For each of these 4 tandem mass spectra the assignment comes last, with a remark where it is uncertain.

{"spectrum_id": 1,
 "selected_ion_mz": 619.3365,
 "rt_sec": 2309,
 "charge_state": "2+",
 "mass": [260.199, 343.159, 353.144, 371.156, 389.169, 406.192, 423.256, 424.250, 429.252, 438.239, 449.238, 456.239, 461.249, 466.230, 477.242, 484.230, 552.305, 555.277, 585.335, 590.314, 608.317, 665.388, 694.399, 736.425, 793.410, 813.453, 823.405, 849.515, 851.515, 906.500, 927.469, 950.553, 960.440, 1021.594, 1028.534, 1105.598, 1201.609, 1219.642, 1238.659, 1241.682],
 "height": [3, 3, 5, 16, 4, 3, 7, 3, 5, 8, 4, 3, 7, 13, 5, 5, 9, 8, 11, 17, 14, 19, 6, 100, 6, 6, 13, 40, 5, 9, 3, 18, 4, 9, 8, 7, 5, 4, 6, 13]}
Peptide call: ESATIALEYIK [confident]
Mass error: -1.4 ppm
Matched intensity: 53%
Neutral mass: 1236.658 Da
Annotated peaks: 736.425 = y6, 849.515 = y7, 665.388 = y5, 950.553 = y8, 371.156 = b4-H2O, 552.305 = y4, 1021.594 = y9, 555.277 = b6-H2O, 423.256 = y3, 389.169 = b4, 260.199 = y2

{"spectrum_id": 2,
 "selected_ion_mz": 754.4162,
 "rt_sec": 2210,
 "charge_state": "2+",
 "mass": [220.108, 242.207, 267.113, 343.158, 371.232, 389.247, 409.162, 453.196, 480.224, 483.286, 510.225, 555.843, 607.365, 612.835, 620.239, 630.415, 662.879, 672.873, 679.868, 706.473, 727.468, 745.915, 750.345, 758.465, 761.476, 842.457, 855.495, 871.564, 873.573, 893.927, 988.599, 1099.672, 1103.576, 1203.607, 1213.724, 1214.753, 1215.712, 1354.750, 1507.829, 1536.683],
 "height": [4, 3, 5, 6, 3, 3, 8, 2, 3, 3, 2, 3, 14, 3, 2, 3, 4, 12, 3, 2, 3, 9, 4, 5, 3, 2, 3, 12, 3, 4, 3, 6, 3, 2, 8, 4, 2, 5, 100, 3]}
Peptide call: YMNVELQKLELK [confident]
Mass error: +4.1 ppm
Matched intensity: 68%
Neutral mass: 1506.818 Da
Annotated peaks: 1507.829 = parent, 607.365 = y10^2, 672.873 = y11^2, 871.564 = y7, 409.162 = b3, 1213.724 = y10, 1099.672 = y9, 267.113 = a2, 758.465 = y6, 750.345 = b6, 389.247 = y3, 371.232 = y3-H2O, 630.415 = y5, 620.239 = b5-NH3

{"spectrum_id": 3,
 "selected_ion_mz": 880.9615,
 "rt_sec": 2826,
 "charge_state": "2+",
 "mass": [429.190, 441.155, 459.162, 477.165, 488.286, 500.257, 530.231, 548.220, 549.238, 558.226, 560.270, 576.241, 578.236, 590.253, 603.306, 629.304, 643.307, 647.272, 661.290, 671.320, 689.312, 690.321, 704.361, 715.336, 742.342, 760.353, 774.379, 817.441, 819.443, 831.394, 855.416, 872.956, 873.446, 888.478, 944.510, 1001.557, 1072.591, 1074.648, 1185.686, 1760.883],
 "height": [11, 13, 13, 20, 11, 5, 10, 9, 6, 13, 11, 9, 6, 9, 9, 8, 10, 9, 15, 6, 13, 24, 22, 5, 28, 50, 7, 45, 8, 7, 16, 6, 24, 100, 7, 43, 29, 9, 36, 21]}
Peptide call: EMSEVLAIALTDQNVK [possible]; alternatively EMSEVLALALTDQNVK [possible]
The I/L forms fit the peaks equally well.
Neutral mass: 1759.908 Da
Annotated peaks, assuming the first: 888.478 = y8, 760.353 = b7, 817.441 = y7, 1001.557 = y9, 1185.686 = y11, 1072.591 = y10, 742.342 = b7-H2O, 873.446 = b8, 704.361 = y6, 477.165 = b4, 855.416 = b8-H2O, 689.312 = b6, 459.162 = b4-H2O, 558.226 = b5-H2O, 488.286 = y4, 603.306 = y5, 576.241 = b5, 671.320 = b6-H2O

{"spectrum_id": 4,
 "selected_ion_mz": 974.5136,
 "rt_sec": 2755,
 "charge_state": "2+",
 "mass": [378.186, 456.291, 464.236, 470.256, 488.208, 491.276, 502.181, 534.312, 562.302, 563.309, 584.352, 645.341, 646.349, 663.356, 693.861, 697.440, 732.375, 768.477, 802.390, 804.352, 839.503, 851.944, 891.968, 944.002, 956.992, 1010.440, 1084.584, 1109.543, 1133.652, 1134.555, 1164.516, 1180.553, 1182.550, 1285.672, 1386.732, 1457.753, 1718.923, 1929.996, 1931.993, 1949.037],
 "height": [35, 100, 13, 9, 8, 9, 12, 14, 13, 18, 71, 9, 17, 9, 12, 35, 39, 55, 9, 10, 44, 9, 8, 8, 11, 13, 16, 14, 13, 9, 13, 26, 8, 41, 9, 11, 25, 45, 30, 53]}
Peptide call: VMFIATSNNMAAIQPALR [confident]
Mass error: +2.9 ppm
Matched intensity: 61%
Neutral mass: 1947.013 Da
Annotated peaks: 456.291 = y4, 584.352 = y5, 768.477 = y7, 839.503 = y8, 1285.672 = y12, 732.375 = b7-H2O, 378.186 = b3, 697.440 = y6, 1180.553 = b11, 1084.584 = y10, 534.312 = a5, 562.302 = b5, 693.861 = y13^2, 1457.753 = y14, 491.276 = b4, 645.341 = b6-H2O, 663.356 = b6, 1386.732 = y13

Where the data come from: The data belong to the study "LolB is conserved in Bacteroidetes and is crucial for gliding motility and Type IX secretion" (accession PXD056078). Material from Flavobacterium johnsoniae was analysed. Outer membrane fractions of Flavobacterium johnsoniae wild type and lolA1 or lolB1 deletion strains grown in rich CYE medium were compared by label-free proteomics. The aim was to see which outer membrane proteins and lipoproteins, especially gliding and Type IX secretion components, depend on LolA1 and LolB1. The protein sample was treated with trypsin for digestion. The instrument in this experiment was timsTOF Pro.